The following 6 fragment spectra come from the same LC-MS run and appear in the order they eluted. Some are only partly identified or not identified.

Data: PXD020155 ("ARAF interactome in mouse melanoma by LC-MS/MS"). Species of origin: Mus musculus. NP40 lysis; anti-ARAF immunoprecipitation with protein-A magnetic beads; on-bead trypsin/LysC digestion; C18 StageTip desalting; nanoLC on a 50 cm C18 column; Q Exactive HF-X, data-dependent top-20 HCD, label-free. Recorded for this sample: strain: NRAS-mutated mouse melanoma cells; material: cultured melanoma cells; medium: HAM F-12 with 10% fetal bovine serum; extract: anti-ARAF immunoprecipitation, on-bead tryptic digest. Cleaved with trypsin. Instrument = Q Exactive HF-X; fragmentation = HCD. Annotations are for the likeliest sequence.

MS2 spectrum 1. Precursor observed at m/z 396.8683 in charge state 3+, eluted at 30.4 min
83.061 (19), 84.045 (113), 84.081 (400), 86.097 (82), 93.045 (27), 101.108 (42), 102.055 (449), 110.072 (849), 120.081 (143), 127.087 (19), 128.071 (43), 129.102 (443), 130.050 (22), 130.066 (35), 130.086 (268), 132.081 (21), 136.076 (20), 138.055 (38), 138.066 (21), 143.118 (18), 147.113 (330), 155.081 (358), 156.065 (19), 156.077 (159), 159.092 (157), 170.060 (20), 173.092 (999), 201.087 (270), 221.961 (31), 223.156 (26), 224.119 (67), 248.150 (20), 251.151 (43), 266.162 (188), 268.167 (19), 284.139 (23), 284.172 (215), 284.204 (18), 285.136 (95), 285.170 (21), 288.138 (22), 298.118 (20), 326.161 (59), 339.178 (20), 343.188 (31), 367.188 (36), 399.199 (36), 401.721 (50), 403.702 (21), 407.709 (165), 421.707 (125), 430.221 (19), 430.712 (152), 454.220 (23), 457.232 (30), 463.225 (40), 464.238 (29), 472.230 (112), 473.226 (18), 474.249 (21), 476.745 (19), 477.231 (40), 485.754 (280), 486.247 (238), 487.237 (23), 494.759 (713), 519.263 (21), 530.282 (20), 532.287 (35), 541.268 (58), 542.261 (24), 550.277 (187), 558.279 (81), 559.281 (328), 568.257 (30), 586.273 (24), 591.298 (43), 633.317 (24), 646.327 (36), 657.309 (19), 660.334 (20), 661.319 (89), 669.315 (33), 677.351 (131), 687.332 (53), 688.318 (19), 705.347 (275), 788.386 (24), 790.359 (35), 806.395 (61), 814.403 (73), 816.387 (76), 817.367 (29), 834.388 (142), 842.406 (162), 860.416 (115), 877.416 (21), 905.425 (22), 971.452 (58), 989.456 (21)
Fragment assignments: 173.092 [a2] | 110.072 [H immonium] | 494.759 [y7(2+)] | 102.055 [E immonium] | 129.102 [y1-18] | 84.081 [K-17 immonium] | 147.113 [y1] | 559.281 [y8(2+)] | 485.754 [y7-18(2+)] | 201.087 [b2] | 130.086 [y1-17] | 486.247 [y7-17(2+)] | 284.172 [y2] | 266.162 [y2-18] | 550.277 [y8-18(2+)] | 159.092 [W immonium] | 120.081 [F immonium] | 84.045 [E-18 immonium] | 472.230 [int(EWR)] | 285.136 [int(FH)] | 558.279 [int(WRNT)] | 401.721 [y6(2+)] | 101.108 [K immonium] | 646.327 [y5] | 532.287 [y4] | 343.188 [int(WR)] | 457.232 [int(WRN)] | 586.273 [int(EWRN)] | 454.220 [int(EWR-18)] | 905.425 [b7] | 657.309 [b5]
Possible peptides:
#1 AEWRNTFHK | 99%
Modified residues: none | Elemental formula: C54H77N17O14 | Cleavages seen: 7 of 8 | Measured neutral mass: 1187.583 Da | Peptide ends: one end was not made by the enzyme

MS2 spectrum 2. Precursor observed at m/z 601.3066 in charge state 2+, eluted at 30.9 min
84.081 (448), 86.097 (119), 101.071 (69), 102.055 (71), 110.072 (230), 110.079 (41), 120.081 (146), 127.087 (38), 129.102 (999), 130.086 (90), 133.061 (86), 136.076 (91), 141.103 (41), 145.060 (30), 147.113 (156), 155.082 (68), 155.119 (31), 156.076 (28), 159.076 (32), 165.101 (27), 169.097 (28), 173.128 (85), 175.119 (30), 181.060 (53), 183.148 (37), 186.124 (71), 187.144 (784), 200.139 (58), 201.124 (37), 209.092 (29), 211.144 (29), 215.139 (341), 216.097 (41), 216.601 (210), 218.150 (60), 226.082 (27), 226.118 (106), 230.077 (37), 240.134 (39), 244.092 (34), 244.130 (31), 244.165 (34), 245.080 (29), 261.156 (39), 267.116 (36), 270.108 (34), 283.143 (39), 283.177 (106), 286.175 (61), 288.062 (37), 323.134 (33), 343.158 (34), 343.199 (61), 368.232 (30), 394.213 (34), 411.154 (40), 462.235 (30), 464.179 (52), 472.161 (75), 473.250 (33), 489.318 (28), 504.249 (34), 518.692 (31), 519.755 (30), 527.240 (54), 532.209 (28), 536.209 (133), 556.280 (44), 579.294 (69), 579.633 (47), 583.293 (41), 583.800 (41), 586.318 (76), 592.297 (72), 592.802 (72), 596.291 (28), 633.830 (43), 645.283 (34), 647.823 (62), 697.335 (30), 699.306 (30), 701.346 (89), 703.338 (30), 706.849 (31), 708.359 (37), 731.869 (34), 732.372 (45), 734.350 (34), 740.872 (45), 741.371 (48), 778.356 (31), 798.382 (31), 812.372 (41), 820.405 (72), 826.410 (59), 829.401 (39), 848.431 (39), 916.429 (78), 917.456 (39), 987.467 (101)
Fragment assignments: 187.144 [a2] | 84.081 [K-17 immonium] | 215.139 [b2] | 86.097 [L/I immonium] | 987.467 [y9] | 701.346 [y6] | 133.061 [y1] | 916.429 [y8] | 586.318 [y5] | 592.297 [prec-18(2+)] | 592.802 [prec-18(2+) M+1] | 101.071 [Q immonium] | 343.199 [y3] | 286.175 [b3] | 812.372 [y7-17] | 829.401 [y7]
Possible peptides:
#1 TLASQDDKPLN | 99%
Modified residues: none | Elemental formula: C50H84N14O20 | Cleavages seen: 7 of 10 | Measured neutral mass: 1200.599 Da | Peptide ends: one end was not made by the enzyme

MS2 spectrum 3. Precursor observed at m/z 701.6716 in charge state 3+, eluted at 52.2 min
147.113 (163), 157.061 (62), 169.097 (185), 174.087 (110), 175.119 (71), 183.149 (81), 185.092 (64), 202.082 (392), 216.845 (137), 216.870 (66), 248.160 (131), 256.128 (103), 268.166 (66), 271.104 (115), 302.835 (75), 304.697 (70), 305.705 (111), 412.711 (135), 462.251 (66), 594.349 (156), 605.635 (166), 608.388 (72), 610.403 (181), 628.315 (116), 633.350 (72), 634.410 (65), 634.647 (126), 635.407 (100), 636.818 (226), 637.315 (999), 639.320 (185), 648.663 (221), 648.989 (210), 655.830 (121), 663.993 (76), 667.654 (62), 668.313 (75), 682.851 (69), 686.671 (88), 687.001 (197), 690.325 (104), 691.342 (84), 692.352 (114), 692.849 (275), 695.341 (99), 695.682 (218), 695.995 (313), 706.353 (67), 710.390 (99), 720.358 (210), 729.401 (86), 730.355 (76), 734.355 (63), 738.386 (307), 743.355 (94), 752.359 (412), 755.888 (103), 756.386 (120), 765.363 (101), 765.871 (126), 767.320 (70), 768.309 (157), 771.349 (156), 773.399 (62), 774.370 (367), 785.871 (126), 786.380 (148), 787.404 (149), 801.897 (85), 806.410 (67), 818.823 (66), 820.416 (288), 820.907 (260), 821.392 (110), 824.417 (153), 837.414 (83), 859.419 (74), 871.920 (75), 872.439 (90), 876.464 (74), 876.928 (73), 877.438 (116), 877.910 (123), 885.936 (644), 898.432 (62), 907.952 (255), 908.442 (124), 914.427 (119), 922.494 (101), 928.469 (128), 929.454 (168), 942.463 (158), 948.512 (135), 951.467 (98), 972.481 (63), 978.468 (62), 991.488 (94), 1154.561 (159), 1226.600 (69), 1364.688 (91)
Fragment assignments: 202.082 [b2] | 774.370 [y15(2+)] | 695.995 [prec-17(3+)] | 907.952 [y18(2+)] | 605.635 [y18(3+)] | 147.113 [y1] | 942.463 [y19-18(2+)] | 248.160 [y2] | 765.871 [y15-18(2+) M+1] | 634.647 [y19(3+)] | 271.104 [b3-18] | 174.087 [a2] | 690.325 [y13(2+)] | 765.363 [y15-18(2+)] | 951.467 [y19(2+)] | 859.419 [y17(2+)] | 633.350 [y6] | 706.353 [b8-18]
Possible peptides:
#1 NSSPAVPAPTPEGVQAVNTTK with a calcium ion in place of two protons (+37.947 Da); the site is not settled | 40%
Measured neutral mass: 2101.993 Da

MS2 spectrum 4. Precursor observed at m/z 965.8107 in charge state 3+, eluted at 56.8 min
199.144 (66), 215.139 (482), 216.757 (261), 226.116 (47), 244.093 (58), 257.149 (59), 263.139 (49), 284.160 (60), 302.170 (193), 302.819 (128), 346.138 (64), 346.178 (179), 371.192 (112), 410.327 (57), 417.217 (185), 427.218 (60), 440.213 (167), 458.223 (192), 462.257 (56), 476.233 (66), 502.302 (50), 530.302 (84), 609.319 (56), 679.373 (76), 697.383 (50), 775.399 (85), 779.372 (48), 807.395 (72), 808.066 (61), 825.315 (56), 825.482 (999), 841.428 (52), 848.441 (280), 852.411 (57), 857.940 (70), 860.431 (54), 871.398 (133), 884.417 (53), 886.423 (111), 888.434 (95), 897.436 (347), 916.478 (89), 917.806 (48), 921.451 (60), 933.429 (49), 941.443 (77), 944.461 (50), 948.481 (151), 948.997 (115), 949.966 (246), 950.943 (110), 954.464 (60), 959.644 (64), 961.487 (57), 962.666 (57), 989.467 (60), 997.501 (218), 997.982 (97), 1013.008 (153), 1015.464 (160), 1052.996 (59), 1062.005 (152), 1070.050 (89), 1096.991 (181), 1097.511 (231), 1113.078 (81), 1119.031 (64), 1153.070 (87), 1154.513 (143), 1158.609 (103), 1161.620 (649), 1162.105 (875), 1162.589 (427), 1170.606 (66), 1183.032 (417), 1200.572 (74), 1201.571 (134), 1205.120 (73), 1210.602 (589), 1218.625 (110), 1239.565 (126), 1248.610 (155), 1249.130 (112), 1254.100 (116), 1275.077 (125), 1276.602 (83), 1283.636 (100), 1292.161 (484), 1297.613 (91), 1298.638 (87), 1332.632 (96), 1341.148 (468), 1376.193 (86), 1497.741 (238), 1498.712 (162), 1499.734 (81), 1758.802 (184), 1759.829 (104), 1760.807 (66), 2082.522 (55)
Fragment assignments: 825.482 [y8] | 1161.620 [y23-98(2+)] | 1210.602 [y23(2+)] | 1292.161 [y26-98(2+)] | 215.139 [b2] | 1341.148 [y26(2+)] | 897.436 [y17(2+)] | 848.441 [y17-98(2+)] | 997.501 [y19(2+)] | 302.170 [b3] | 458.223 [b5-18] | 1013.008 [y20-98(2+)] | 1062.005 [y20(2+)] | 1201.571 [y23-18(2+)] | 1254.100 [y24(2+)] | 371.192 [b4-18] | 1332.632 [y26-17(2+)] | 888.434 [y17-18(2+)] | 1297.613 [y12] | 1153.070 [y22-18(2+)] | 1113.078 [y22-98(2+)] | 1205.120 [y24-98(2+)] | 476.233 [b5] | 427.218 [int(PSIE)] | 284.160 [b3-18] | 989.467 [b10] | 1052.996 [y20-18(2+)] | 961.487 [a10]
Possible peptides:
#1 TISSSPSIESLPGGREFTGS(ph)PPPSATKK | 80%
#2 TISSSPSIESLPGGREFT(ph)GSPPPSATKK | 10%
The doubt is over which residue is modified.
Measured neutral mass: 2894.410 Da

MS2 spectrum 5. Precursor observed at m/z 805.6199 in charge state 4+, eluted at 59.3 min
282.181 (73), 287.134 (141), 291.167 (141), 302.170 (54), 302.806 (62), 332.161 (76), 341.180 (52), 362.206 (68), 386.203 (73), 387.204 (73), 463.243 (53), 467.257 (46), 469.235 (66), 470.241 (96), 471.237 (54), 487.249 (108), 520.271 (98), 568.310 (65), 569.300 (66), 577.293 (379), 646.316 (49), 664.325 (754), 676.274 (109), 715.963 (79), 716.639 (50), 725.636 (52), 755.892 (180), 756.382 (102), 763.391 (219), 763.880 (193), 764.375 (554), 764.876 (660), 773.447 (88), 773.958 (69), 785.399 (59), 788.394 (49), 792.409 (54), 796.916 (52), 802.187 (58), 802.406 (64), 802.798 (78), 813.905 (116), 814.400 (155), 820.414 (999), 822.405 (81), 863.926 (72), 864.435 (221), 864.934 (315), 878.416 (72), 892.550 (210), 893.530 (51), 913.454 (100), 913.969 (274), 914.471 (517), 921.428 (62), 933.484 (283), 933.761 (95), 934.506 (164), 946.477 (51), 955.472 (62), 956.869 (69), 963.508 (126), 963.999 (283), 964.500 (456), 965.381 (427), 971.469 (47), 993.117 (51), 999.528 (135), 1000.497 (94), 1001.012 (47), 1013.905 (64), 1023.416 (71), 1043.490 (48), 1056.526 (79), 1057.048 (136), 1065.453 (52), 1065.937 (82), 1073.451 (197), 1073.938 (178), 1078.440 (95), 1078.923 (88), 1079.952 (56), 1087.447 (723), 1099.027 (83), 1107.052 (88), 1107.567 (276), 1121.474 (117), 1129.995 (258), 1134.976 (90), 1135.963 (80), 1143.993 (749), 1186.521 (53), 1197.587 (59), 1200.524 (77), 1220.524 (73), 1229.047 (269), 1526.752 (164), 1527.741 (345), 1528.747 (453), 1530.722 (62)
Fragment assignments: 820.414 [y10] | 664.325 [y8] | 1143.993 [b21(2+)] | 1087.447 [b20(2+)] | 965.381 [b18(2+)] | 577.293 [y7] | 864.934 [y19-17(2+) M+1] | 933.484 [y11] | 1229.047 [b23(2+)] | 864.435 [y19-17(2+)] | 763.391 [y9] | 287.134 [int(GGTA)] | 291.167 [y3] | 520.271 [y6] | 1078.440 [b20-18(2+)] | 1134.976 [b21-18(2+)] | 1078.923 [b20-17(2+)] | 1200.524 [b22(2+)] | 1220.524 [b23-17(2+)] | 863.926 [y19-18(2+)] | 956.869 [b18-17(2+)] | 362.206 [y4] | 802.406 [y10-18] | 1013.905 [b19(2+)] | 463.243 [y5] | 646.316 [y8-18] | 1001.012 [y21(2+)] | 467.257 [y11(2+)]
Possible peptides:
#1 AGDSEQTLQNHQQPNGGEPFLIGVSGGTASGK and a calcium ion in place of two protons (+37.947 Da), position not fixed by the fragments | 40%
Measured neutral mass: 3218.450 Da

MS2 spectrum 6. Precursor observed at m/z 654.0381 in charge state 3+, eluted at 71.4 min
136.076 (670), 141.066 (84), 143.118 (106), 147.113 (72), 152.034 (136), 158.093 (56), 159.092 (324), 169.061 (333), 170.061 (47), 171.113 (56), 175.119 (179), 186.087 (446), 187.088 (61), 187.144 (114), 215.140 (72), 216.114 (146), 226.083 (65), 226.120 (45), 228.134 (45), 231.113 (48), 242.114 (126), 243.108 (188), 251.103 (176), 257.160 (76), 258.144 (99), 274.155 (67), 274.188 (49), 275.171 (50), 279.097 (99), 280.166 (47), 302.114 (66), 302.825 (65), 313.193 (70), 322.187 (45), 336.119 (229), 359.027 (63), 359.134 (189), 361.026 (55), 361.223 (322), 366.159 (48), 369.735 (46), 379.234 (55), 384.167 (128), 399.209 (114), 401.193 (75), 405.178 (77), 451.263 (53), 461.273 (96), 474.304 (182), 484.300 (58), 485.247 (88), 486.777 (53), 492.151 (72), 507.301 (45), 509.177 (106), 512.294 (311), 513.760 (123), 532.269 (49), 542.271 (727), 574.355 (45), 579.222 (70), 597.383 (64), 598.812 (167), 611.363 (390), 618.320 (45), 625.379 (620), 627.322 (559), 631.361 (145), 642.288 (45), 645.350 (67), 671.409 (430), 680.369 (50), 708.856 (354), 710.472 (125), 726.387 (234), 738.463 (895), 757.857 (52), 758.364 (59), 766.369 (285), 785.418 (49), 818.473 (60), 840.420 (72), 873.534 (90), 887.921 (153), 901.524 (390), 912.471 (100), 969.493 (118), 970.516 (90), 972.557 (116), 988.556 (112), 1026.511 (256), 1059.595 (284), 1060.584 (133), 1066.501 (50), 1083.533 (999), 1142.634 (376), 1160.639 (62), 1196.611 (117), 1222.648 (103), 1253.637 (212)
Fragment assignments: 738.463 [b6] | 136.076 [Y immonium] | 625.379 [b5] | 671.409 [y6] | 901.524 [b7] | 1142.634 [b10] | 361.223 [b6-17(2+)] | 512.294 [b4] | 1059.595 [b9] | 242.114 [int(SAT(-h2o))] | 710.472 [a6] | 972.557 [y9] | 399.209 [b3] | 988.556 [b8] | 1222.648 [y11] | 258.144 [y2-17] | 461.273 [y4] | 873.534 [a7] | 405.178 [int(YSAT(-h2o))] | 257.160 [y2-18] | 147.113 [y1] | 313.193 [b5(2+)] | 645.350 [b11(2+)] | 597.383 [a5] | 818.473 [y7] | 484.300 [a4] | 486.777 [y9(2+)] | 451.263 [b7(2+)] | 275.171 [y2] | 785.418 [b14-17(2+)] | 369.735 [b6(2+)] | 574.355 [y5]
Possible peptides:
#1 NRQILLYSAT(-h2o)FPLSVQK | 80%
Measured neutral mass: 1959.092 Da